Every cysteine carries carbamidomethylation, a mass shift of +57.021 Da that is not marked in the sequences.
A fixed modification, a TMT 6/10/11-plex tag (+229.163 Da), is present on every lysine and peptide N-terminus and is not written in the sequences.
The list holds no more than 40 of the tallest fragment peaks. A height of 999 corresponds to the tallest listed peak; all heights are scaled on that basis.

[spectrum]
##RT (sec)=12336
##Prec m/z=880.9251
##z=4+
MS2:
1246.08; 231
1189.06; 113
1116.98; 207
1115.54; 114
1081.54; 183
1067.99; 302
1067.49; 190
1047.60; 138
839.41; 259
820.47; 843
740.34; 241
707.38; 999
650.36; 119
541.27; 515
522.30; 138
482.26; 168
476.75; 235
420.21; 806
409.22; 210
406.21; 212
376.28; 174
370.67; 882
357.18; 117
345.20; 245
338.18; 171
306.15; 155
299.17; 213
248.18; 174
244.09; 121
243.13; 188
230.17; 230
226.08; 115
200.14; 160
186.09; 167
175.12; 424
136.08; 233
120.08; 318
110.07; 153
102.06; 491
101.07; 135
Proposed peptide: DHEEVLEIPDRDS(ph)EEELENIIGQIAYR
Estimated confidence: high, 99%
Other contenders: none close
Formula: C145[13C]4H236N38[15N]O57P | Calculated mass: 3519.6609 Da | Explained intensity: 85% | Backbone bonds with an ion: 15 of 26 | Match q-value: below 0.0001 | Protein match: Band 3 anion transport protein (Slc4a1, P04919) | Neutral mass: 3519.671 Da | Order taken from the database: I8-E18, N19-I20
Matched peaks: 175.12: y1 | 338.18: y2 | 409.22: y3 | 522.30: y4 | 650.36: y5 | 707.38: y6 | 820.47: y7 | 1047.60: y9 | 345.20: b1 | 482.26: b2 | 306.15: b3++ | 740.34: b4 | 370.67: b4++ | 839.41: b5 | 420.21: b5++ | 476.75: b6++ | 1081.54: b7 | 541.27: b7++ | 1067.49: b16-H3PO4++ | 186.09: internal GQ | 226.08: internal EN-H2O | 243.13: internal LE | 244.09: internal EN | 299.17: internal IGQ | 357.18: internal LEN | 101.07: Imm-Q | 102.06: Imm-E | 110.07: Imm-H | 136.08: Imm-Y | 230.17: intact tag | 1067.99: b16-H3PO4++ isotope

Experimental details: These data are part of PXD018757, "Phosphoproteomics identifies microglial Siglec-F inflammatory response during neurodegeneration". Taxonomy: Mus musculus. Conditions of this sample: method: TMT labelled, phosphopeptide enrichment, LC-MS/MS. Protease for the digest: trypsin. MS2 fragmentation method: HCD.